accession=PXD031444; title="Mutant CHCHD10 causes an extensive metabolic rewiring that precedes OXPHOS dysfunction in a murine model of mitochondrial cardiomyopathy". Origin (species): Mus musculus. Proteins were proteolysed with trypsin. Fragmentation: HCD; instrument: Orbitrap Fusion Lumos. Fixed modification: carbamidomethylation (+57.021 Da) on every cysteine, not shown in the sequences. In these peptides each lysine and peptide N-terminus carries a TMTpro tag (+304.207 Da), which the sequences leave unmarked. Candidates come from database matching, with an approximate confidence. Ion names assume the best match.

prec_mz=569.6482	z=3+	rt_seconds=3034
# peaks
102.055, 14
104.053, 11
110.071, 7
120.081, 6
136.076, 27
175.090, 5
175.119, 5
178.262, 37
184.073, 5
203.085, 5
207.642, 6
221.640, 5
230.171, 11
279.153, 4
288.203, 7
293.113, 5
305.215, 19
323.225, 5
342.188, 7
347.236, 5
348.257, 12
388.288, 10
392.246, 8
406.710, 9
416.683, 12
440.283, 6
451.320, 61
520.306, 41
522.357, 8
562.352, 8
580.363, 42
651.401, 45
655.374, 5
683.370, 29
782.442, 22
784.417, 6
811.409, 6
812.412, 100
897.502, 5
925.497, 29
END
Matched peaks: 451.320 is y1; 580.363 is y2; 651.401 is y3; 782.442 is y4; 392.246 is b1; 520.306 is b2; 683.370 is b3; 812.412 is b4; 925.497 is b5; 562.352 is y2-H2O; 655.374 is a3; 784.417 is a4; 897.502 is a5; 175.090 is int(MA-CO); 203.085 is int(MA); 293.113 is int(YE); 102.055 is imm. E; 104.053 is imm. M; 136.076 is imm. Y; 305.215 is cleaved tag
Best match: SQYEIMAEK (confident)
Molecular formula: C63[13C]14H125N13[15N]4O23S
Share of listed intensity explained: 74%
Cleavages seen: 8 of 8
Protein match: Keratin, type I cytoskeletal 19 (Krt19, P19001)
Species: Mus musculus
Measured neutral mass: 1705.923 Da